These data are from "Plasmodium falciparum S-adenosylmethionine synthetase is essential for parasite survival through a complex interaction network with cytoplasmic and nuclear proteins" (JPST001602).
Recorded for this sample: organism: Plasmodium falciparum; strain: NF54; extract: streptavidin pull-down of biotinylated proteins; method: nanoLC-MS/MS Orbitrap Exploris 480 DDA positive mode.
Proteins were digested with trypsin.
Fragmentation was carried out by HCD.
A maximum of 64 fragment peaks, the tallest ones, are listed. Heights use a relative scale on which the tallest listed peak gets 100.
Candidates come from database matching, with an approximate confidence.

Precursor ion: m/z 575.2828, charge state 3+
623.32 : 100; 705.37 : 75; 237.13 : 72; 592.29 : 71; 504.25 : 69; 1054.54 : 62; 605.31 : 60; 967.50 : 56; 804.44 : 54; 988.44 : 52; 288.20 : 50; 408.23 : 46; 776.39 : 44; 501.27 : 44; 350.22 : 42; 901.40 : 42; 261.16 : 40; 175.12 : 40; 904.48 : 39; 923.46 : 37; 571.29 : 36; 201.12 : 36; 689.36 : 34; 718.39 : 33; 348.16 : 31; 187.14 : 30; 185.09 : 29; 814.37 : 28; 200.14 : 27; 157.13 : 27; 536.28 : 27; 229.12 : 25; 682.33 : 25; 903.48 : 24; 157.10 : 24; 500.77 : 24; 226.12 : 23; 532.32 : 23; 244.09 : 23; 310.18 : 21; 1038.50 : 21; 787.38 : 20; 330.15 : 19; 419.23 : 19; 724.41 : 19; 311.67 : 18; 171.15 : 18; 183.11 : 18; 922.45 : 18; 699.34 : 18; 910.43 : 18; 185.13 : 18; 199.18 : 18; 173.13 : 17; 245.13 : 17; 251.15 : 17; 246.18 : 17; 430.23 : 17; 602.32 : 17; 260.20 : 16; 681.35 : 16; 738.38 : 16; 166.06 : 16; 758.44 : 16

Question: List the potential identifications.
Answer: VHIADSISSDQYFNK (confidence 99%)

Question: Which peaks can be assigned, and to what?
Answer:
261.16: y2
408.23: y3
571.29: y4
699.34: y5
814.37: y6
901.40: y7
988.44: y8
237.13: b2
350.22: b3
536.28: b5
623.32: b6
605.31: b6-H2O
718.39: b7-H2O
504.25: b10-H2O(2+)

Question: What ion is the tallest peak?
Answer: m/z 623.32 is b6: the first 6 residues (VHIADS), charge 1+.